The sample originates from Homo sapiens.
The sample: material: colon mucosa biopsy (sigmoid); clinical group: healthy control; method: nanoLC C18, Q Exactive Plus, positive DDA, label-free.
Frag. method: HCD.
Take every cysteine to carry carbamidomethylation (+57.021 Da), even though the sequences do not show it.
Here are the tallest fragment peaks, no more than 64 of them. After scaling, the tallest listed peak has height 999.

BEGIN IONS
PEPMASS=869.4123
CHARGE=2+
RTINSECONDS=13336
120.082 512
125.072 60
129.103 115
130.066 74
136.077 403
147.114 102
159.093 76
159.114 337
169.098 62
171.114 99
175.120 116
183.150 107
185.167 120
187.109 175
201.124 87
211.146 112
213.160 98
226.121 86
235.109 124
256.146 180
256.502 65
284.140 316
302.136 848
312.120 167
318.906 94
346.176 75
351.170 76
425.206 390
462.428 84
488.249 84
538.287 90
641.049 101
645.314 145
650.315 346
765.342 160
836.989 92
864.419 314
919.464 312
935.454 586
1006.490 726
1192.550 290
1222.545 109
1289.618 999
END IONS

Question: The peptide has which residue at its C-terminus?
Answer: Arginine (R)

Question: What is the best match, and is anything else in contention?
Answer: {"SVDFPWAAVDNMMVR": 0.99}

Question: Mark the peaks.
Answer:
ion	m/z
y11	1289.618
b3	302.136
y9	1006.490
y8	935.454
F immonium	120.082
y5	650.315
a2	159.114
int PW	284.140
y7	864.419
int PW-28	256.146
b2	187.109
y6	765.342
y11^2	645.314
y1	175.120
int AV	171.114
W immonium	159.093
b2-18	169.098

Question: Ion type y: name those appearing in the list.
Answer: y1, y5, y6, y7, y8, y9 and y11.

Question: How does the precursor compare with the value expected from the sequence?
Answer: The error is +4.9 ppm, given a calculated m/z of 869.4080.

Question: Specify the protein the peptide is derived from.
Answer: Neuronal growth regulator 1 (NEGR1, Q7Z3B1), residues 37 to 51.